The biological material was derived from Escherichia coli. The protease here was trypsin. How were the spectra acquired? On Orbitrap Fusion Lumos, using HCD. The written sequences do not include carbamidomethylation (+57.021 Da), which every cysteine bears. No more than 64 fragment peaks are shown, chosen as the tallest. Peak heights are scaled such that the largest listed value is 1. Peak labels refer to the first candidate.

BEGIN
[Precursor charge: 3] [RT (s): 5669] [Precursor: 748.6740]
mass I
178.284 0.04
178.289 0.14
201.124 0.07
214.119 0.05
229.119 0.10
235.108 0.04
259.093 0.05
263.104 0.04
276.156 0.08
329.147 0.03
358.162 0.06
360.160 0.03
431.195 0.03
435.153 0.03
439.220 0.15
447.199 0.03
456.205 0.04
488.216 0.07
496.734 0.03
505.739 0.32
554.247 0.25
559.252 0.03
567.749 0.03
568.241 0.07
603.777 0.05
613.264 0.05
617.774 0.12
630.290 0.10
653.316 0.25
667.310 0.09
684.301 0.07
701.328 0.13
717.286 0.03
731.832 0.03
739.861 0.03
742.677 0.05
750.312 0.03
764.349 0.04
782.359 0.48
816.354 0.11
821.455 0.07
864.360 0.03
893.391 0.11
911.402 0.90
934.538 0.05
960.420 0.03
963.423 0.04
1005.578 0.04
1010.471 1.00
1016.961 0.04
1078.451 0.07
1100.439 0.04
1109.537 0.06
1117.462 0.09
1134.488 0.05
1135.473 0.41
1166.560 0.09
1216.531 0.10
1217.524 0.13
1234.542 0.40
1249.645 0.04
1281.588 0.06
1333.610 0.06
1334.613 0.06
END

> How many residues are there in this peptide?
20 residues in total.

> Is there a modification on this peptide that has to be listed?
Yes. On the peptide: deamidation on N10.

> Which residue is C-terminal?
The residue is lysine (K).

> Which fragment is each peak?
276.156 (y2 +EK); 439.220 (y3 +Y); 554.247 (y4 +D); 653.316 (y5 +V); 782.359 (y6 +E); 911.402 (y7 +E); 456.205 (y7 2+); 1010.471 (y8 +V); 505.739 (y8 2+); 1109.537 (y9 +V); 1166.560 (y10 +G); 1281.588 (y11 +N[Deamidated]); 214.119 (b2 +VN); 329.147 (b3 +D); 630.290 (b6 +GPF); 701.328 (b7 +A); 816.354 (b8 +D); 963.423 (b9 +F); 1078.451 (b10 +N[Deamidated]); 1135.473 (b11 +G); 1234.542 (b12 +V); 1333.610 (b13 +V); 764.349 (y6-H2O); 893.391 (y7-H2O); 447.199 (y7-H2O 2+); 496.734 (y8-H2O 2+); 613.264 (b6-NH3); 684.301 (b7-NH3); 1117.462 (b11-H2O); 1216.531 (b12-H2O); 1217.524 (b12-NH3); 742.677 (prec-H2O 3+); 201.124 (int. VE-CO); 229.119 (int. VE); 235.108 (int. DF-CO); 259.093 (int. EE); 263.104 (int. DF); 358.162 (int. VEE); 431.195 (int. PFAD); 435.153 (int. DFN[Deamidated]G); 1334.613 (b13 13C)

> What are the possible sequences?
VNDGPFADFN[Deamidated]GVVEEVDYEK, probability 0.99

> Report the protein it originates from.
Transcription termination/antitermination protein NusG (nusG, P0AFG1), residues 136 to 155.

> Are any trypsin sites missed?
No missed cleavages.

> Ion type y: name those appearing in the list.
y2, y3, y4, y5, y6, y7, y8, y9, y10 and y11.

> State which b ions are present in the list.
b2, b3, b6, b7, b8, b9, b10, b11, b12 and b13.